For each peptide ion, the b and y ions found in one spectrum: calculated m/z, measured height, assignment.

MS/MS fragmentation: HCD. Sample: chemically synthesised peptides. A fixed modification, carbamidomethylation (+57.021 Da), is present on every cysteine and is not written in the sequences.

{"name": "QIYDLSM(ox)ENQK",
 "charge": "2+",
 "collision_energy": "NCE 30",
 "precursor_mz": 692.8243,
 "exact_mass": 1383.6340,
 "mzs": [147.113, 242.150, 275.171, 389.214, 405.213, 433.208, 518.257, 520.240, 572.253, 665.292, 752.324, 865.408, 980.435, 1143.499],
 "intensities": [0.13, 0.38, 0.09, 0.25, 0.06, 0.06, 0.17, 0.05, 0.06, 0.23, 1.00, 0.45, 0.61, 1.00],
 "label": ["y1", "b2", "y2", "y3", "b3", "y7 2+", "y4", "b4", "y9 2+", "y5", "y6", "y7", "y8", "y9"]}

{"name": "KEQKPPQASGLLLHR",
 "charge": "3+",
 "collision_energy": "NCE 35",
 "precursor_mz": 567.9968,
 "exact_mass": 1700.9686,
 "mzs": [175.119, 258.145, 306.179, 312.178, 354.706, 386.203, 425.262, 454.253, 514.298, 526.280, 538.346, 546.320, 594.846, 611.351, 651.430, 658.893, 708.452, 787.444, 795.484, 866.521, 994.579, 1091.632, 1188.685],
 "intensities": [0.75, 0.07, 0.05, 0.14, 0.11, 0.12, 0.25, 0.04, 0.12, 0.07, 0.28, 0.23, 1.00, 0.05, 0.09, 0.12, 0.35, 0.14, 0.60, 0.47, 0.09, 0.21, 0.26],
 "label": ["y1", "b2", "b5 2+", "y2", "b6 2+", "b3", "y3", "b8 2+", "b4", "b10 2+", "y4", "y10 2+", "y11 2+", "b5", "y5", "y12 2+", "y6", "y14 2+", "y7", "y8", "y9", "y10", "y11"]}

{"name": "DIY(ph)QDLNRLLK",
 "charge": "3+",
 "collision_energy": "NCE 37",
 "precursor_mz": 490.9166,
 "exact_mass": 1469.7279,
 "mzs": [147.113, 229.118, 260.197, 378.758, 436.272, 472.148, 500.301, 529.382, 621.816, 643.425, 756.509, 871.536],
 "intensities": [1.00, 0.37, 0.33, 0.33, 0.29, 0.17, 0.15, 0.20, 0.46, 0.69, 0.62, 0.85],
 "label": ["y1", "b2", "y2", "y6 2+", "y7 2+", "b3", "y8 2+", "y4", "y9 2+", "y5", "y6", "y7"]}

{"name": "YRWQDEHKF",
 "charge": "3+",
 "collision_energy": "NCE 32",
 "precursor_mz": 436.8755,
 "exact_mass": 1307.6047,
 "mzs": [166.086, 216.124, 253.629, 280.645, 294.181, 317.658, 320.172, 431.240, 506.251, 560.283, 572.270, 573.278, 634.310, 675.310, 749.337, 878.379],
 "intensities": [0.52, 0.18, 0.10, 0.08, 0.63, 0.07, 0.90, 0.32, 0.40, 0.13, 0.18, 0.22, 0.20, 0.28, 1.00, 0.28],
 "label": ["y1", "y3 2+", "b3 2+", "y4 2+", "y2", "b4 2+", "b2", "y3", "b3", "y4", "b8 2+", "y8 2+", "b4", "y5", "b5", "b6"]}

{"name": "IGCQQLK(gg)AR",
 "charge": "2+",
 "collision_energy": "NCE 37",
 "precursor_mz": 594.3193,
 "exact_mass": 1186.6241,
 "mzs": [171.113, 175.119, 246.156, 331.143, 459.202, 488.294, 509.267, 587.261, 601.378, 729.437, 857.495, 1017.526, 1074.547],
 "intensities": [0.14, 0.31, 0.43, 0.21, 0.04, 0.63, 0.09, 0.07, 0.91, 1.00, 0.79, 0.21, 0.85],
 "label": ["b2", "y1", "y2", "b3", "b4", "y3", "y7 2+", "b5", "y4", "y5", "y6", "y7", "y8"]}